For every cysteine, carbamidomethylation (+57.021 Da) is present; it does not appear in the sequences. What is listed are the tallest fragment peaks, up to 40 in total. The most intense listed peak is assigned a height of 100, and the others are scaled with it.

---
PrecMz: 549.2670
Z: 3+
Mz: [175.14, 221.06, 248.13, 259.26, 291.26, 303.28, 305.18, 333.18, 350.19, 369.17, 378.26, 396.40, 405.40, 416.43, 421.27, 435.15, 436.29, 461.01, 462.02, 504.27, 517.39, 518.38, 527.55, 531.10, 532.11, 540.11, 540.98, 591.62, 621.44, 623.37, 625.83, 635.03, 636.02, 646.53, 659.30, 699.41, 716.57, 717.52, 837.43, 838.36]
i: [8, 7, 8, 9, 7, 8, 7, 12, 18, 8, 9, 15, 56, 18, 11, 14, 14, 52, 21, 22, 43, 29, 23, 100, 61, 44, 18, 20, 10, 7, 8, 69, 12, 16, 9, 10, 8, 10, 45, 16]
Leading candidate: (fo)-WYSKEDYETLKR [85%]
PTMs: formylation on the N-terminus; Calculated mass: 1644.7784 Da; Share of listed intensity explained: 43%; Cleavages seen: 10 of 11; Source protein: Actin-related protein 7 (ARP7, Q12406); Neutral mass: 1644.779 Da; Order not fixed by the main ion series: E5-D6
Identified fragments:
y10^2+: 635.03
y6^2+: 405.40
b6: 837.43
y4: 517.39
y8^2+: 527.55
y9^2+: 591.62
y3: 416.43
a2: 350.19
b6 M+1: 838.36
y5: 646.53
y6-H2O^2+: 396.40
b2: 378.26
y4^2+: 259.26
y11^2+: 716.57
y1: 175.14
y2: 303.28

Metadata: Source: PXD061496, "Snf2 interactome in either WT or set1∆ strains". This one is from Saccharomyces cerevisiae. Sample details: material: Snf2-GFP affinity purification; extract: GFP nanobody pull-down, in-gel trypsin digest. The protease used was trypsin. Mass spectrometer: Orbitrap Fusion. The fragment scans are low resolution (about ±0.5 m/z).